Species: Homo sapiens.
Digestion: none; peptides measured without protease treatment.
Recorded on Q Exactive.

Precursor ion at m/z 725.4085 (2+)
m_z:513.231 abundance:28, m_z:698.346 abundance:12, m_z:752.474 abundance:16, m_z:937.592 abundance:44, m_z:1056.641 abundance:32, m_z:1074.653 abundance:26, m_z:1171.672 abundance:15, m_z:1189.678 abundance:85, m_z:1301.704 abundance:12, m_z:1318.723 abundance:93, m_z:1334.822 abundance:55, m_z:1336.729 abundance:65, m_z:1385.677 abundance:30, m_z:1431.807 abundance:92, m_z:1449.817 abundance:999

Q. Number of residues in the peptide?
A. Length: 12 residues.

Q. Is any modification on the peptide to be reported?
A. None.

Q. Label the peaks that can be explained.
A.
y4 513.231
y6 +GK 698.346
y11 1336.729
b6 752.474
b8 +GK 937.592
b9 +H 1074.653
b10 +D 1189.678
b11 +E 1318.723
b9-18 1056.641
b10-18 1171.672
b11-17 1301.704
parent 1449.817

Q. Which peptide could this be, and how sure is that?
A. LPREKKGKHDEL (strong)

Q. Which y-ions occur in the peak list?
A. y4, y6 and y11.

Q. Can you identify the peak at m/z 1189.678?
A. The ion b10 accounts for m/z 1189.678: the first 10 residues (LPREKKGKHD), charge 1+.

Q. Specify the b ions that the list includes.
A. b6, b8, b9, b10 and b11.